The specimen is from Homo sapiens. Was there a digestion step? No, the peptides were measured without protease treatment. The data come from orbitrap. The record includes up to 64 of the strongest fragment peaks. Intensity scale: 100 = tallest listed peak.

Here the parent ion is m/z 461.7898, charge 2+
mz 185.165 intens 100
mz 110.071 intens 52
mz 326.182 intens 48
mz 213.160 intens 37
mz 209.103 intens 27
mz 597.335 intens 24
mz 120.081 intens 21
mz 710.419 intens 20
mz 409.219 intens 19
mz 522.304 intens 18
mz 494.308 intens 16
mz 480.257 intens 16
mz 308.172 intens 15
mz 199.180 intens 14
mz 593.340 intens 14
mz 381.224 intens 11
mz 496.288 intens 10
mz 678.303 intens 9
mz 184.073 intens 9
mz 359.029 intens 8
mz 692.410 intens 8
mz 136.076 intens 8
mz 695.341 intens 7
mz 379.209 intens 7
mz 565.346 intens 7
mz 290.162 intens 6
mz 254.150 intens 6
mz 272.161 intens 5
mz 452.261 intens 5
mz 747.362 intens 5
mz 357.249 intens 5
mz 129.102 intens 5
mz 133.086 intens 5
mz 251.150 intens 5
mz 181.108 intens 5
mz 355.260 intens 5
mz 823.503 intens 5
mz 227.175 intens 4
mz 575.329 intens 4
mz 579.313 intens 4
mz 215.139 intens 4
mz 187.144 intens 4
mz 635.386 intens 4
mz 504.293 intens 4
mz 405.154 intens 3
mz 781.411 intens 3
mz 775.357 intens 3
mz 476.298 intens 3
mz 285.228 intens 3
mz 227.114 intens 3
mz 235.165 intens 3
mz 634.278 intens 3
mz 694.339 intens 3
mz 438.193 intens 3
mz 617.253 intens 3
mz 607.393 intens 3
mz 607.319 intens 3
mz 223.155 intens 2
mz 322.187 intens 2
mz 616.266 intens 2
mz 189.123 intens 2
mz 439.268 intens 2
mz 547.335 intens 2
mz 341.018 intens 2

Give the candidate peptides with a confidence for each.
VLLTGLHAV
Probability correct: 99%

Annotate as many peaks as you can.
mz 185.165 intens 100 a(2)
mz 110.071 intens 52 imm. H
mz 326.182 intens 48 y(3)
mz 213.160 intens 37 b(2)
mz 209.103 intens 27 int HA
mz 597.335 intens 24 y(6)
mz 120.081 intens 21 none
mz 710.419 intens 20 y(7)
mz 409.219 intens 19 int TGLH
mz 522.304 intens 18 none
mz 494.308 intens 16 none
mz 480.257 intens 16 none
mz 308.172 intens 15 y(3)-H2O
mz 199.180 intens 14 int LL-CO
mz 593.340 intens 14 none
mz 381.224 intens 11 none
mz 496.288 intens 10 y(5)
mz 678.303 intens 9 none
mz 184.073 intens 9 none
mz 359.029 intens 8 none
mz 692.410 intens 8 y(7)-H2O
mz 136.076 intens 8 none
mz 695.341 intens 7 none
mz 379.209 intens 7 int GLHA
mz 565.346 intens 7 none
mz 290.162 intens 6 none
mz 254.150 intens 6 int LTG-H2O
mz 272.161 intens 5 int LTG
mz 452.261 intens 5 none
mz 747.362 intens 5 none
mz 357.249 intens 5 none
mz 129.102 intens 5 none
mz 133.086 intens 5 none
mz 251.150 intens 5 int LH
mz 181.108 intens 5 int HA-CO
mz 355.260 intens 5 none
mz 823.503 intens 5 y(8)
mz 227.175 intens 4 int LL
mz 575.329 intens 4 none
mz 579.313 intens 4 none
mz 215.139 intens 4 int LT
mz 187.144 intens 4 int LT-CO
mz 635.386 intens 4 none
mz 504.293 intens 4 none
mz 405.154 intens 3 none
mz 781.411 intens 3 none
mz 775.357 intens 3 none
mz 476.298 intens 3 none
mz 285.228 intens 3 none
mz 227.114 intens 3 none
mz 235.165 intens 3 none
mz 634.278 intens 3 none
mz 694.339 intens 3 none
mz 438.193 intens 3 none
mz 617.253 intens 3 none
mz 607.393 intens 3 none
mz 607.319 intens 3 none
mz 223.155 intens 2 int LH-CO
mz 322.187 intens 2 int LHA
mz 616.266 intens 2 none
mz 189.123 intens 2 y(2)
mz 439.268 intens 2 y(4)
mz 547.335 intens 2 none
mz 341.018 intens 2 none

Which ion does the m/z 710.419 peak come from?
That peak, m/z 710.419, is y(7): the last 7 residues (LTGLHAV), charge 1+.

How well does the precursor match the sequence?
Calculated m/z: 461.7897; error: +0.3 ppm.

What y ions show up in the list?
y2, y3, y4, y5, y6, y7 and y8.